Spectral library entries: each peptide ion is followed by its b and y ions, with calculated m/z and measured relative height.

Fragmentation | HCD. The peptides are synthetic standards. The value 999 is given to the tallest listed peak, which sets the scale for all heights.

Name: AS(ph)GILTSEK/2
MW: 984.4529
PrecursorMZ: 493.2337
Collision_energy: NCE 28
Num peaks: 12
147.113 120 y1+
239.043 70 b2+
276.155 80 y2+
289.163 20 y5++
345.705 60 y6++
363.187 220 y3+
409.148 30 b4+
464.235 669 y4+
577.319 999 y5+
690.403 160 y6+
747.425 260 y7+
914.423 60 y8+

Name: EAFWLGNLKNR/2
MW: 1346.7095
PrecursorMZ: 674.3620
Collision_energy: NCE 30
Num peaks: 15
175.119 50 y1+
201.087 180 b2+
289.162 60 y2+
348.155 210 b3+
407.748 70 y7++
500.788 60 y8++
534.235 90 b4+
574.322 30 y9++
644.384 100 y5+
647.319 50 b5+
701.405 999 y6+
814.489 819 y7+
1000.569 290 y8+
1147.637 50 y9+
1218.674 10 y10+

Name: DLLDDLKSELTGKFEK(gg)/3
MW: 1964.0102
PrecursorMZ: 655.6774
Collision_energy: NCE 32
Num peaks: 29
229.118 899 b2+
261.156 280 y1+
333.184 20 y4++
342.202 150 b3+
390.198 70 y2+
412.219 50 y6++
457.229 110 b4+
468.761 20 y7++
537.267 140 y3+
572.256 60 b5+
622.324 10 b11++
640.846 170 y10++
665.362 140 y4+
685.340 50 b6+
697.388 170 y11++
722.383 370 y5+
754.901 180 y12++
788.417 30 b14++
812.415 859 y13++
823.431 450 y6+
852.938 30 b15++
868.957 999 y14++
900.467 40 b8+
936.515 170 y7+
1029.510 190 b9+
1065.557 80 y8+
1142.594 40 b10+
1152.589 280 y9+
1280.684 60 y10+

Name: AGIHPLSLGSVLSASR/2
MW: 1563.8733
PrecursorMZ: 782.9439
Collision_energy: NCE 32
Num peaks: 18
175.119 40 y1+
242.150 20 b3+
379.209 350 b4+
420.220 10 y4+
476.262 20 b5+
533.304 20 y5+
589.346 30 b6+
593.843 50 y12++
662.373 120 y13++
676.378 10 b7+
747.425 20 y15++
776.426 80 y8+
789.462 10 b8+
889.510 60 y9+
976.542 130 y10+
1089.626 90 y11+
1186.679 999 y12+
1323.738 20 y13+

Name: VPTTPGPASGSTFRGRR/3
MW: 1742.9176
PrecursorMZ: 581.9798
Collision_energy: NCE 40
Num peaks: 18
175.119 999 y1+
197.128 220 b2+
298.176 60 b3+
331.220 10 y2+
346.209 20 y5++
388.242 50 y3+
399.224 40 b4+
468.760 40 y8++
512.276 90 y9++
547.794 90 y10++
596.321 240 y11++
624.831 340 y12++
673.358 679 y13++
721.388 20 b8+
723.882 120 y14++
774.406 110 y15++
808.420 20 b9+
822.932 20 y16++

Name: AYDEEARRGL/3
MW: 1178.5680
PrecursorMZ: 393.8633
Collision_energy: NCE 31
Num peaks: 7
132.102 60 y1+
235.108 30 b2+
286.685 90 y5++
351.206 70 y6++
415.728 360 y7++
473.241 999 y8++
554.773 569 y9++

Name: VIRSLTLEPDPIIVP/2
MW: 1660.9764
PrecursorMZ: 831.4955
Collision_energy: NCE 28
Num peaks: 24
116.071 340 y1+
213.160 80 b2+
215.139 500 y2+
328.223 20 y3+
369.261 30 b3+
456.779 20 b8++
538.360 10 y5+
562.819 100 b10++
569.377 50 b5+
611.346 809 b11++
667.888 999 b12++
670.425 60 b6+
724.430 619 b13++
750.440 30 y7+
773.964 220 b14++
783.509 160 b7+
879.482 10 y8+
912.551 519 b8+
1009.604 10 b9+
1124.631 410 b10+
1221.684 30 b11+
1334.768 420 b12+
1447.852 370 b13+
1546.920 90 b14+

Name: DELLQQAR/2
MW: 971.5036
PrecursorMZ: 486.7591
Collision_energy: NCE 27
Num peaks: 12
175.119 190 y1+
245.077 999 b2+
246.156 100 y2+
251.640 20 y4++
308.182 30 y5++
358.161 460 b3+
364.724 100 y6++
374.215 260 y3+
471.245 60 b4+
502.273 899 y4+
615.357 939 y5+
728.441 569 y6+

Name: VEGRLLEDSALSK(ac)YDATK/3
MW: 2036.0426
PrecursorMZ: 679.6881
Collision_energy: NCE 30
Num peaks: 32
147.113 70 y1+
229.118 90 b2+
248.160 70 y2+
319.198 120 y3+
384.200 40 y6++
399.229 30 b7++
427.716 140 y7++
434.225 120 y4+
442.241 20 b4+
456.743 60 b8++
484.258 150 y8++
500.259 140 b9++
519.777 20 y9++
535.777 40 b10++
555.325 30 b5+
597.288 370 y5+
635.836 20 b12++
668.409 70 b6+
767.393 270 y6+
797.452 100 b7+
854.425 999 y7+
904.973 160 y16++
912.479 170 b8+
967.509 350 y8+
969.494 130 y17++
999.511 150 b9+
1038.547 60 y9+
1070.548 569 b10+
1125.579 30 y10+
1183.632 110 b11+
1240.606 30 y11+
1270.664 40 b12+

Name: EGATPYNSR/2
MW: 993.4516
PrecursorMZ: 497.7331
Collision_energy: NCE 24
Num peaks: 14
175.119 10 y1+
187.071 40 b2+
258.108 60 b3+
262.151 20 y2+
318.659 430 y5++
359.156 70 b4+
369.182 140 y6++
376.194 40 y3+
539.257 50 y4+
619.272 20 b6+
636.310 999 y5+
737.358 110 y6+
808.395 30 y7+
865.416 20 y8+